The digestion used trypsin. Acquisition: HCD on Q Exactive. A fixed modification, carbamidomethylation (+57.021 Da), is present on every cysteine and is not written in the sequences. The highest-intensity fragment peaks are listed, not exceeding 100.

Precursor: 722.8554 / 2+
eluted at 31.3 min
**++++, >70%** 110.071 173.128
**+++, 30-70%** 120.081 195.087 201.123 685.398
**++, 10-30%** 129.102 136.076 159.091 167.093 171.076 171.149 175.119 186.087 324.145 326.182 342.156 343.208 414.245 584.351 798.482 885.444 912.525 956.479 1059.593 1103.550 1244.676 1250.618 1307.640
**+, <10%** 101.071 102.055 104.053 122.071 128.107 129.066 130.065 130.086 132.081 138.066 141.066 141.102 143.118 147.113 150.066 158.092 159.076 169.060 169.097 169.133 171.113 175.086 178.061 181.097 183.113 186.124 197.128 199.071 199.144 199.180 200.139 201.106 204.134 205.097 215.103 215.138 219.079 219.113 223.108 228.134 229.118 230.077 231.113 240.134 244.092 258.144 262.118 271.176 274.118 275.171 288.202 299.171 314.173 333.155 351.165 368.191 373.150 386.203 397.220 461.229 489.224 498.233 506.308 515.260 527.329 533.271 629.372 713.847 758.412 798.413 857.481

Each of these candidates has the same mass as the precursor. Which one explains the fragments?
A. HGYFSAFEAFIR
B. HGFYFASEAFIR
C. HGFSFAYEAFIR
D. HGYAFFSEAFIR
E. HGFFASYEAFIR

Choice E, HGFFASYEAFIR. Matches among the b and y ions: 6 for A, 9 for B, 10 for C, 6 for D and 12 for E.

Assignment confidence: 0.99
Peak annotations:
imm H 110.071
b2 195.087
imm F 120.081
y1 175.119
imm Y 136.076
y11 1307.640
a2 167.093
b3 342.156
y9 1103.550
y8 956.479
y10 1250.618
y7 885.444
y4 506.308
p-H2O^2+ 713.847
y1-NH3 158.092
b4 489.224
imm E 102.055
y2-NH3 271.176
y6 798.413
a4 461.229
y2 288.202
Looks chimeric with: SIGQFNLTGIAPAR, charge 2, m/z 722.90; its peaks: b2 201.123, b3 258.144, y3 343.208, b4 386.203, y4 414.245, y5 527.329, b5 533.271, y6 584.351, y7 685.398, y8 798.482, y9 912.525, y10 1059.593, y12 1244.676